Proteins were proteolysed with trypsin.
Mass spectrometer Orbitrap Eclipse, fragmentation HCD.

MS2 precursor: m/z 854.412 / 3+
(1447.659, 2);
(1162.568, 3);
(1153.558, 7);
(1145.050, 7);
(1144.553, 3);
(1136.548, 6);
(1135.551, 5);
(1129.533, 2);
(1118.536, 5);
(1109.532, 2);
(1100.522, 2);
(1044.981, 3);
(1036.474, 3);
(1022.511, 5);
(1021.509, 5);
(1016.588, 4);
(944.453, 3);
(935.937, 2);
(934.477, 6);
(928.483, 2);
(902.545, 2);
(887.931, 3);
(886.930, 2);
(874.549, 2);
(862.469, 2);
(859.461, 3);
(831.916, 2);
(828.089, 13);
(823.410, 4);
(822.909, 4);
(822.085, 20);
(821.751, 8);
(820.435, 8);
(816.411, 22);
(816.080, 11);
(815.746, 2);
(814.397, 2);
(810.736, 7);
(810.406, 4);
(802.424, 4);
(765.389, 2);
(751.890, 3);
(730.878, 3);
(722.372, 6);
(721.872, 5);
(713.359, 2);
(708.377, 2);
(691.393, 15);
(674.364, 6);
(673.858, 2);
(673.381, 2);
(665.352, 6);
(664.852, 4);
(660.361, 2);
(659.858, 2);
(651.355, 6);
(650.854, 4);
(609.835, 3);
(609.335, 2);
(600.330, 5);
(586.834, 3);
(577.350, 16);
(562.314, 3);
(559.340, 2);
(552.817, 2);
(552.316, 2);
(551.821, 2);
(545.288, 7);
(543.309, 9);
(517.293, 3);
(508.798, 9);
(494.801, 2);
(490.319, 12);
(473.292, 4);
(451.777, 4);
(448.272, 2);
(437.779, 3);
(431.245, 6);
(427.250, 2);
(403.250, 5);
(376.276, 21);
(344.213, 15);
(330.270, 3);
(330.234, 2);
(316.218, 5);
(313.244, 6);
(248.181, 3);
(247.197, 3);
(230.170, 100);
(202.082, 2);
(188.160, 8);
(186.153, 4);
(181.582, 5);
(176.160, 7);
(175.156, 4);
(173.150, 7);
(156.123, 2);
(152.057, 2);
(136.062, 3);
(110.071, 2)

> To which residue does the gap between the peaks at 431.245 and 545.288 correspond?
Difference 114.043, in line with asparagine (N) (residue mass 114.043).

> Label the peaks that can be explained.
376.276: y1 +K(tmt) | 490.319: y2 +N | 577.350: y3 +S | 691.393: y4 +N | 820.435: y5 +E | 934.477: y6 +N | 1021.509: y7 +S | 1135.551: y8 +N | 344.213: b1 +(tmt)-N | 431.245: b2 +S | 545.288: b3 +N | 902.545: b4 +K(tmt) | 451.777: b4++ | 1016.588: b5 +N | 508.798: b5++ | 473.292: y2-NH3 | 559.340: y3-H2O | 673.381: y4-H2O | 674.364: y4-NH3 | 802.424: y5-H2O | 1118.536: y8-NH3 | 1447.659: y11-H3PO4 | 543.309: b6-H3PO4++ | 600.330: b7-H3PO4++ | 664.852: b8-H3PO4++ | 721.872: b9-H3PO4++ | 765.389: b10-H3PO4++ | 886.930: b12-H3PO4++ | 316.218: a1 | 403.250: a2 | 517.293: a3 | 874.549: a4 | 821.751: parent-H3PO4+++ | 230.170: cleaved tag | 665.352: b8-H3PO4++ isotope | 722.372: b9-H3PO4++ isotope | 822.085: parent-H3PO4+++ isotope | 1022.511: y7 isotope | 1136.548: y8 isotope

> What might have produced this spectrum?
(tmt)-NSNK(tmt)NS(ph)NENSNENSNK(tmt), probability 99%

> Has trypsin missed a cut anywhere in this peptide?
Cleavage did not occur after K4; the total is 1.

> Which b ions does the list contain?
b1, b2, b3, b4 and b5.